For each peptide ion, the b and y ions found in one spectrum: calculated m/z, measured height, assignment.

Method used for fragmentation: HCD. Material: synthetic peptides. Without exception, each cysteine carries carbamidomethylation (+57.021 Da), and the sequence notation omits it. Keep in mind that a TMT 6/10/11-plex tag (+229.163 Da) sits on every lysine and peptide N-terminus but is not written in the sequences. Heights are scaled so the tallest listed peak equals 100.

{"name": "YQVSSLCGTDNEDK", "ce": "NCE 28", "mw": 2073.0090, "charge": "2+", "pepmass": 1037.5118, "peakList": [[376.276, 100, "y1"], [393.234, 26, "b1"], [491.303, 17, "y2"], [521.292, 33, "b2"], [620.361, 40, "b3"], [707.393, 19, "b4"], [734.388, 44, "y4"], [794.425, 12, "b5"], [841.399, 1, "y13 2+"], [849.415, 7, "y5"], [907.509, 15, "b6"], [950.463, 4, "y6"], [1007.484, 16, "y7"], [1067.539, 11, "b7"], [1167.515, 12, "y8"], [1225.608, 3, "b9"], [1280.599, 5, "y9"], [1340.635, 16, "b10"], [1367.631, 6, "y10"], [1454.663, 11, "y11"], [1553.731, 3, "y12"], [1583.721, 2, "b12"], [1681.790, 2, "y13"], [1698.748, 7, "b13"]]}

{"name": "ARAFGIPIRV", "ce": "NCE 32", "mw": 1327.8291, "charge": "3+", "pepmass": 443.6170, "peakList": [[118.086, 4, "y1"], [229.158, 19, "b2 2+"], [242.666, 21, "y4 2+"], [264.676, 6, "b3 2+"], [274.187, 3, "y2"], [301.207, 2, "b1"], [338.211, 2, "b4 2+"], [366.721, 17, "b5 2+"], [387.271, 6, "y3"], [423.263, 100, "b6 2+"], [471.790, 38, "b7 2+"], [484.324, 88, "y4"], [528.332, 41, "b8 2+"], [597.408, 6, "y5"], [654.430, 16, "y6"], [732.435, 3, "b5"], [801.498, 6, "y7"], [845.519, 6, "b6"], [872.535, 5, "y8"]]}

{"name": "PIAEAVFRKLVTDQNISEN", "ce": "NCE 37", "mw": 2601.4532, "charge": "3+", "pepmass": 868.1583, "peakList": [[133.061, 80, "y1"], [327.223, 13, "b1"], [349.135, 23, "y3"], [440.307, 50, "b2"], [511.344, 30, "b3"], [640.387, 57, "b4"], [711.424, 30, "b5"], [792.505, 30, "b10 2+"], [810.492, 30, "b6"], [842.040, 23, "b11 2+"], [950.077, 80, "b13 2+"], [957.561, 20, "b7"], [1014.106, 23, "b14 2+"], [1071.128, 100, "b15 2+"], [1113.662, 17, "b8"]]}

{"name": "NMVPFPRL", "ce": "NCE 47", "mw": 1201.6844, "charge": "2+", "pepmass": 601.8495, "peakList": [[132.102, 1, "y1"], [288.203, 2, "y2"], [344.213, 80, "b1"], [385.256, 11, "y3"], [475.254, 100, "b2"], [532.324, 1, "y4"], [574.322, 71, "b3"], [629.377, 14, "y5"], [671.375, 4, "b4"], [728.445, 2, "y6"], [818.443, 5, "b5"], [859.486, 2, "y7"]]}

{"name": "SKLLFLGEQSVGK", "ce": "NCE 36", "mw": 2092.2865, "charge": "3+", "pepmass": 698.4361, "peakList": [[266.686, 2, "y3 2+"], [317.202, 3, "b1"], [337.734, 8, "b2 2+"], [374.232, 2, "y5 2+"], [376.276, 16, "y1"], [394.276, 29, "b3 2+"], [433.297, 97, "y2"], [450.818, 80, "b4 2+"], [524.352, 100, "b5 2+"], [532.366, 38, "y3"], [580.894, 56, "b6 2+"], [609.405, 39, "b7 2+"], [619.398, 65, "y4"], [673.926, 58, "b8 2+"], [737.955, 44, "b9 2+"], [747.456, 25, "y5"], [781.471, 26, "b10 2+"], [787.544, 8, "b3"], [831.006, 5, "b11 2+"], [859.516, 3, "b12 2+"], [876.499, 10, "y6"], [889.053, 3, "y12 2+"], [900.628, 14, "b4"], [933.520, 48, "y7"], [1046.604, 16, "y8"], [1047.697, 15, "b5"], [1160.781, 8, "b6"], [1193.673, 12, "y9"], [1217.802, 5, "b7"], [1306.757, 3, "y10"], [1346.845, 8, "b8"], [1419.841, 1, "y11"], [1474.903, 2, "b9"], [1561.935, 1, "b10"]]}

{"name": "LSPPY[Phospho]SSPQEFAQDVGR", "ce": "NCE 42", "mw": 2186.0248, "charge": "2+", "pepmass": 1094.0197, "peakList": [[175.119, 34, "y1"], [232.140, 14, "y2"], [331.209, 100, "y3"], [343.254, 98, "b1"], [430.286, 84, "b2"], [446.236, 10, "y4"], [527.339, 3, "b3"], [574.294, 8, "y5"], [645.331, 12, "y6"], [792.400, 20, "y7"], [867.422, 3, "b5"], [921.442, 9, "y8"], [1041.486, 5, "b7"], [1049.501, 3, "y9"], [1146.554, 27, "y10"], [1233.586, 10, "y11"], [1320.618, 9, "y12"]]}

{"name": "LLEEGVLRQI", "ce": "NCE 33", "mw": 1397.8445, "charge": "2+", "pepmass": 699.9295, "peakList": [[260.160, 15, "y2"], [343.254, 100, "b1"], [416.262, 8, "y3"], [456.338, 38, "b2"], [570.353, 38, "b8 2+"], [585.381, 46, "b3"], [685.436, 46, "y6"], [714.424, 38, "b4"], [771.445, 23, "b5"], [814.478, 23, "y7"], [870.513, 31, "b6"], [943.521, 15, "y8"], [983.597, 8, "b7"], [1056.605, 15, "y9"]]}

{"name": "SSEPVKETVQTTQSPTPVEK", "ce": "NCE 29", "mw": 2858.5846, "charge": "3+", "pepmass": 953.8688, "peakList": [[317.202, 8, "b1"], [351.223, 15, "y4 2+"], [376.276, 35, "y1"], [401.747, 2, "y5 2+"], [404.234, 5, "b2"], [450.274, 5, "y6 2+"], [493.790, 2, "y7 2+"], [505.318, 22, "y2"], [533.277, 27, "b3"], [543.832, 8, "b6 2+"], [604.387, 2, "y3"], [608.353, 20, "b7 2+"], [658.867, 30, "y10 2+"], [701.440, 80, "y4"], [708.411, 38, "b9 2+"], [729.398, 8, "b5"], [772.440, 58, "b10 2+"], [802.487, 12, "y5"], [822.964, 35, "b11 2+"], [873.488, 32, "b12 2+"], [899.540, 100, "y6"], [937.517, 52, "b13 2+"], [981.033, 73, "b14 2+"], [986.572, 50, "y7"], [1066.104, 10, "y15 2+"], [1080.083, 20, "b16 2+"], [1086.656, 5, "b6"], [1114.631, 18, "y8"], [1115.638, 8, "y16 2+"], [1164.165, 18, "y17 2+"], [1178.144, 5, "b18 2+"], [1215.678, 22, "y9"], [1228.686, 2, "y18 2+"], [1242.665, 8, "b19 2+"], [1272.202, 5, "y19 2+"], [1316.726, 25, "y10"], [1415.815, 8, "b9"], [1444.785, 10, "y11"], [1543.853, 10, "y12"], [1644.901, 5, "y13"], [1874.027, 2, "b13"], [1961.059, 2, "b14"]]}

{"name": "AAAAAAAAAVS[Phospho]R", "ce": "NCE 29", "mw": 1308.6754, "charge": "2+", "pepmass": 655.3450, "peakList": [[175.119, 72, "y1"], [301.207, 55, "b1"], [342.117, 11, "y2"], [372.244, 45, "b2"], [443.282, 28, "b3"], [514.319, 29, "b4"], [585.356, 43, "b5"], [656.393, 100, "b6"], [727.430, 24, "b7"], [798.467, 33, "b8"], [869.504, 31, "b9"]]}

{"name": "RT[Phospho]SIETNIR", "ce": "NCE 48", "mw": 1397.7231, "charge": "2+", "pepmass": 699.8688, "peakList": [[175.119, 100, "y1"], [288.203, 12, "y2"], [386.271, 14, "b1"], [402.246, 6, "y3"], [503.294, 27, "y4"], [632.336, 8, "y5"], [745.420, 6, "y6"], [832.452, 16, "y7"]]}

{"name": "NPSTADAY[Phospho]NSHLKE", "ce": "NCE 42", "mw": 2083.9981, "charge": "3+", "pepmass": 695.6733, "peakList": [[344.213, 95, "b1"], [378.234, 22, "y4 2+"], [421.750, 3, "y5 2+"], [441.266, 6, "b2"], [478.772, 2, "y6 2+"], [505.318, 100, "y2"], [528.298, 20, "b3"], [600.287, 3, "y7 2+"], [618.402, 91, "y3"], [629.346, 23, "b4"], [635.805, 6, "y8 2+"], [700.383, 18, "b5"], [755.461, 25, "y4"], [815.410, 73, "b6"], [842.493, 16, "y5"], [886.447, 34, "b7"], [956.536, 9, "y6"], [1129.476, 11, "b8"], [1199.566, 4, "y7"], [1243.519, 6, "b9"], [1385.630, 3, "y9"]]}

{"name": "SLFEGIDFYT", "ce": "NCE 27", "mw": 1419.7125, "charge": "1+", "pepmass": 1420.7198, "peakList": [[317.202, 5, "b1"], [430.286, 12, "b2"], [577.355, 18, "b3"], [706.397, 41, "b4"], [763.419, 23, "b5"], [844.372, 1, "y7"], [876.503, 46, "b6"], [991.530, 100, "b7"], [1104.525, 1, "y9"], [1138.598, 61, "b8"], [1301.661, 71, "b9"]]}